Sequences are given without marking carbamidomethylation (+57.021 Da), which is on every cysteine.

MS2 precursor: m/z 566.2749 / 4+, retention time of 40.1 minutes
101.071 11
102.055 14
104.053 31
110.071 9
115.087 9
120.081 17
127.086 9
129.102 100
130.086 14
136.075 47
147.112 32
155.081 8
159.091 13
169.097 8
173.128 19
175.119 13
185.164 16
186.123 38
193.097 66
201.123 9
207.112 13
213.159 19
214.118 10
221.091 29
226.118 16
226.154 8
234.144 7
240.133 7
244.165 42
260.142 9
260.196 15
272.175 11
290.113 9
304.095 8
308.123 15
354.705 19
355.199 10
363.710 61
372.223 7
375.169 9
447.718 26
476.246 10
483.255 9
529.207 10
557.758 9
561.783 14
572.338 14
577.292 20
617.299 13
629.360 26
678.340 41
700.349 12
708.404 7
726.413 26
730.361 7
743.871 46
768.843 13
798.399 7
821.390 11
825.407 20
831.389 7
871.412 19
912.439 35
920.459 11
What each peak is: y1+ +K at 147.11, y2+ +P at 244.17, y3+ +Q at 372.22, y5+ +SL at 572.34, y6+ +G at 629.36, y7+ +P at 726.41, y7++ at 363.71, b2+ +MK at 260.14, b3+ +D at 375.17, b7++ at 447.72, b10++ +NPQ at 617.30, b13++ +MGD at 768.84, y1-H2O+ at 129.10, y1-NH3+ at 130.09, y2-H2O+ at 226.15, y3-NH3+ at 355.20, y7-H2O+ at 708.40, y7-H2O++ at 354.71, MGD internal at 304.10, PGSLQ internal at 483.26, PQMGD internal at 529.21, immonium Q at 101.07, immonium E at 102.06, immonium M at 104.05, immonium Y at 136.08
Proposed sequence: MKDVYEKNPQMGDPGSLQPK (prob. 0.99)
Elemental formula: C97H156N26O32S2; Monoisotopic mass: 2261.0820 Da; Precursor error: -5.1 ppm; Intensity explained: 46%; Species: Homo sapiens; Neutral mass: 2261.070 Da

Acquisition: Organism of origin: Homo sapiens. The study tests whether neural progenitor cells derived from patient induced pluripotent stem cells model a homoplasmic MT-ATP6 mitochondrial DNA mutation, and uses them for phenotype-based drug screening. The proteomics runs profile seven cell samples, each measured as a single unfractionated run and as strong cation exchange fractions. Sample conditions: method: strong cation exchange fractionation; extract: strong cation exchange peptide fraction; fraction: SCX fraction 5. Digestion protease: trypsin. Fragmentation by HCD.